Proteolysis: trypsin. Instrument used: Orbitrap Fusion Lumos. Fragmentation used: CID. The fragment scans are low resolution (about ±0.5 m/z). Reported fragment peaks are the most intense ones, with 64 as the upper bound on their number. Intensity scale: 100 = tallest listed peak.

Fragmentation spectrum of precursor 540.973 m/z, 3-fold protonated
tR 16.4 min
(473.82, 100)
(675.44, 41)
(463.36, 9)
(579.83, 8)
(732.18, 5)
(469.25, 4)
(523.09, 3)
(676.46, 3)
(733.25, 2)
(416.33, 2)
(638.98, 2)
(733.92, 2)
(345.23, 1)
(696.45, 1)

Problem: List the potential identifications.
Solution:
- [TMT6plex]-DK[TMT6plex]EDPDSK[TMT6plex] - 99%

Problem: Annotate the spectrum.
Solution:
- 463.36: y2 +SK[TMT6plex]
- 675.44: y4 +PD
- 345.23: b1 +[TMT6plex]-D
- 416.33: b3++ +K[TMT6plex]E
- 473.82: b4++ +D
- 579.83: b6++ +PD
- 676.46: y4 isotope

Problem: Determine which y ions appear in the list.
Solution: y2 and y4.

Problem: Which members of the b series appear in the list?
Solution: b1, b3, b4 and b6.